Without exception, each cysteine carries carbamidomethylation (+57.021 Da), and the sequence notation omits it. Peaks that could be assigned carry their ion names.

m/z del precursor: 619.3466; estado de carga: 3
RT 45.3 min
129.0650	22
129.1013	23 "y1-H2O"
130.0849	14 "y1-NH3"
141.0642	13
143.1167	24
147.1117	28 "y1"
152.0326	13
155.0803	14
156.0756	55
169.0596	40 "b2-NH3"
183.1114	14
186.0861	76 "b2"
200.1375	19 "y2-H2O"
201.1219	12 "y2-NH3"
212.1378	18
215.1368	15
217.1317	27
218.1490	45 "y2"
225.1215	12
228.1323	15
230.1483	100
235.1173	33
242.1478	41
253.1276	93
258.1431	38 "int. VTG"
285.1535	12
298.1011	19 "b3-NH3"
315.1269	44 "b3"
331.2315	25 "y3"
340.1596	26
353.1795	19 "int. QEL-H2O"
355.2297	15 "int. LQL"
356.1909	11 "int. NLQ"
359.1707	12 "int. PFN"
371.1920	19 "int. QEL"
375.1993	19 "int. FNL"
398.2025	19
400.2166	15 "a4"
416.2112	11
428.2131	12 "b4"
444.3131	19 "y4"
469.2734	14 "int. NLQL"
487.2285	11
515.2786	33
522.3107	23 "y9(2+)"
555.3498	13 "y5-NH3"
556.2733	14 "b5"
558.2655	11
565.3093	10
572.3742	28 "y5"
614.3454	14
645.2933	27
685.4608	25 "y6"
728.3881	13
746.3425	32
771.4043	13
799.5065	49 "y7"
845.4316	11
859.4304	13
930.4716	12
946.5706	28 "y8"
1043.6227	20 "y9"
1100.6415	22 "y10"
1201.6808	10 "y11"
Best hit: GQELQVTGPFNLQLIAK (0.99)
PTMs: none
Precursor error: -1.3 ppm
Matched intensity: 50%
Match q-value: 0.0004
Protein match: Multifunctional protein CAD (CAD, P27708)
Location: 1190-1206
Taxon: Homo sapiens
Measured neutral mass: 1855.018 Da

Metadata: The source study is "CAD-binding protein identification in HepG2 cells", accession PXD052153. Derived from Homo sapiens. The study asks how CAD (trifunctional carbamoyl-phosphate synthase, aspartate transcarbamoylase, dihydroorotase) promotes cancer cell proliferation. FLAG-tagged CAD was affinity-purified from stably expressing HepG2 cells, and co-purifying proteins were identified by tandem mass spectrometry. Sample conditions: strain: HepG2; material: cell lysate; genotype: stable expression of FLAG-tagged CAD; treatment: pull-down with bait FLAG-CAD; extract: anti-FLAG M2 affinity purification, on-bead tryptic digest. Proteins were cut into peptides with trypsin. Instrument = Q Exactive; fragmentation = HCD.